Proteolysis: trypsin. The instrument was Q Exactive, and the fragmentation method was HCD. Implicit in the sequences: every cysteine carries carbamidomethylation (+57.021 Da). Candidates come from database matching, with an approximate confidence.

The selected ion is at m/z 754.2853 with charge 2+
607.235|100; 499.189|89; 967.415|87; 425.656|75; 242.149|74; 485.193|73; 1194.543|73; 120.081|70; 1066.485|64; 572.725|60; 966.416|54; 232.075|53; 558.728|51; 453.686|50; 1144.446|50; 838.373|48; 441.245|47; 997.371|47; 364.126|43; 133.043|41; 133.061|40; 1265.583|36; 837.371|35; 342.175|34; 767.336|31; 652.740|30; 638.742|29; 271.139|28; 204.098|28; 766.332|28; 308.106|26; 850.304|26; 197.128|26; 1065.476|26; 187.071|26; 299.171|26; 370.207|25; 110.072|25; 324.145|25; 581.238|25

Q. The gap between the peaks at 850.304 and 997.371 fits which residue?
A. Subtraction gives 147.067, which matches the residue mass of phenylalanine (F) (147.068).

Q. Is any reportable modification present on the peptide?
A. No.

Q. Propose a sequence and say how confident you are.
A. HWHNDCFFCAN
Match probability: 0.99
Alternative assignments: nothing close

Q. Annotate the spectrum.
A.
110.07,imm. H
120.08,imm. F
133.04,imm. C(cam)
133.06,y1
187.07,y2-NH3
204.10,y2
324.15,b2
364.13,y3
425.66,b6²⁺
499.19,b7²⁺
572.73,b8²⁺
652.74,b9²⁺
850.30,b6
997.37,b7
1144.45,b8